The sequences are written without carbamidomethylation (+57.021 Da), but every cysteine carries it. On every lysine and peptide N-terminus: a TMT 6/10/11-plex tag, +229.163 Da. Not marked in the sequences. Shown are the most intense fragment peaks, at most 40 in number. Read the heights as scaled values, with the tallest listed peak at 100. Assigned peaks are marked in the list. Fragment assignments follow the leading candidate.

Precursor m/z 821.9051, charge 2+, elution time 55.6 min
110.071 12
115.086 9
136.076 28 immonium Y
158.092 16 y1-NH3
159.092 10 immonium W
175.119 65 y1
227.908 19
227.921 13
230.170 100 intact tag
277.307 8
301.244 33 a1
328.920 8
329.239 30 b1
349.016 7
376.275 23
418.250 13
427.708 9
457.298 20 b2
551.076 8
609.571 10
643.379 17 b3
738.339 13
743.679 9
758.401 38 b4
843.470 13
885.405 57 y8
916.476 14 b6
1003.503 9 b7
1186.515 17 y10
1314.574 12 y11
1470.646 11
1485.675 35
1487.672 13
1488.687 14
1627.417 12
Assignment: VQWDTGSTNSYR
Confidence: 99%
Mods: only the fixed ones | Molecular formula: C68[13C]4H108N19[15N]O24 | Theoretical neutral mass: 1641.7950 Da | Explained intensity: 64% | Backbone bonds with an ion: 7 of 11 | Order not shown by the fragments: T5-G6, T8-Y11

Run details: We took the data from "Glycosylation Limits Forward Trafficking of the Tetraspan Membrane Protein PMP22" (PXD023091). The sample under study is from Homo sapiens. Conditions of this sample: strain: HEK293; material: cell lysate; treatment: anti-myc co-immunoprecipitation (PMP22 bait); extract: anti-myc immunoprecipitate; method: TMT 6-plex, MudPIT LC-MS/MS. Digestion of the proteins employed trypsin. Precursors were fragmented using HCD.